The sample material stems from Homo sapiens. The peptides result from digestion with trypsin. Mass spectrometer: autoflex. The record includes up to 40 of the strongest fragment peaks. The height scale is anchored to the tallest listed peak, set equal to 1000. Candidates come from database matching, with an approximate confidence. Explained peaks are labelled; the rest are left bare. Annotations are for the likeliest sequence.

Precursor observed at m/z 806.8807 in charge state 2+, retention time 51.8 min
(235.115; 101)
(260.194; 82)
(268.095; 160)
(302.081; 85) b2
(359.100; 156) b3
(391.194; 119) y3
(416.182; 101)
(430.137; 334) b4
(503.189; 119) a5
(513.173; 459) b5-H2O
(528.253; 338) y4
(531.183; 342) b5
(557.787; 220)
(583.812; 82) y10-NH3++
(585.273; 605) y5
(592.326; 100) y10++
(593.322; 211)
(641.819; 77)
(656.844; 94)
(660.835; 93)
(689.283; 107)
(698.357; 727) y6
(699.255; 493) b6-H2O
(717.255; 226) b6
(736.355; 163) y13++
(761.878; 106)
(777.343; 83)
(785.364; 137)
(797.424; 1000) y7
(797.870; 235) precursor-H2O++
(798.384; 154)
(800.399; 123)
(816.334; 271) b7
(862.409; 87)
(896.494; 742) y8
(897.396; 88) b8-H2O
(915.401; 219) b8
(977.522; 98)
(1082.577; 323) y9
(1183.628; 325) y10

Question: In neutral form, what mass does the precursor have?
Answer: (m/z − 1.00728) × 2 = 1611.747 Da.

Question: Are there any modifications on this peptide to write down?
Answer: Yes, modified as follows: an acetaldehyde adduct on the N-terminus and carbamidomethylation on C2.

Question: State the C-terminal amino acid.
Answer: R, that is, arginine.

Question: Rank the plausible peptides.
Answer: (+26.02)-DC(+57.02)GATWVVLGHSER (confidence 0.90)

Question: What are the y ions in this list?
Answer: y3, y4, y5, y6, y7, y8, y9, y10 and y13.

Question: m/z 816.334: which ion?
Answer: m/z 816.334: b7, the first 7 residues (DCGATWV), charge 1+.